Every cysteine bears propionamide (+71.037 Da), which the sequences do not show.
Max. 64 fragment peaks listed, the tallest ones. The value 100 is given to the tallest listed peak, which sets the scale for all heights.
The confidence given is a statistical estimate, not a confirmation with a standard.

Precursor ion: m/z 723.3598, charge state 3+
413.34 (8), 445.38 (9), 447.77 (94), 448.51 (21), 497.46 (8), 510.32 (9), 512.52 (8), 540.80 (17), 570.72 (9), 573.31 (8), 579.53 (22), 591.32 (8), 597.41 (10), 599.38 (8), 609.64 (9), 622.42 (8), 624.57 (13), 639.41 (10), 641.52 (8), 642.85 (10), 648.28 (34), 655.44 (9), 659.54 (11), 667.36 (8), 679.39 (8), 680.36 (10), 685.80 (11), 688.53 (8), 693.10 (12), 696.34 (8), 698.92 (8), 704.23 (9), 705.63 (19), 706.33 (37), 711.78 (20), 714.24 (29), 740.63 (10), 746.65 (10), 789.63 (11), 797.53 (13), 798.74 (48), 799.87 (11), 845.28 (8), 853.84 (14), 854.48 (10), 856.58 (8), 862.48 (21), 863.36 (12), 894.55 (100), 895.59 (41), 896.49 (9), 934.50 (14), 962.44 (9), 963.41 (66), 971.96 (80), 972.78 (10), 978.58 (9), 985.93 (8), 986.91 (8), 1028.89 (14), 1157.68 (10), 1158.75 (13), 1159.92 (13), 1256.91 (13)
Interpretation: ILW[Dioxidation]QGTEDLSVPGVEHEAR
Confidence: 0.85
Lower-ranked matches: nothing close
Molecular formula: C94H146N26O33; Monoisotopic mass: 2167.0546 Da; Precursor error: +1.4 ppm; Intensity explained: 36%; Protein: Retinal rod rhodopsin-sensitive cGMP 3',5'-cyclic phosphodiesterase subunit delta (PDE6D, O43924); Protein positions: 30-48; Precursor neutral mass: 2167.058 Da
Peaks accounted for:
y7+	797.53
y8+	894.55
y8++	447.77
y9++	497.46
y10++	540.80
y11++	597.41
y15++	798.74
y16++	862.48
y17+++	648.28
b3+	445.38
b4+	573.31
b17++ or y17-H2O++	962.44
y8+ 13C	895.59

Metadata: The sample is from Homo sapiens. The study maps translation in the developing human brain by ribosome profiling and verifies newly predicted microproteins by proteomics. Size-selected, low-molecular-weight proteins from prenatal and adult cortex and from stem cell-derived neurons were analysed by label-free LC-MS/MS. Conditions of this sample: material: neurons. Protease used: trypsin. Which instrument and fragmentation? LTQ Orbitrap Velos and CID. Fragment m/z values are accurate only to about 0.5.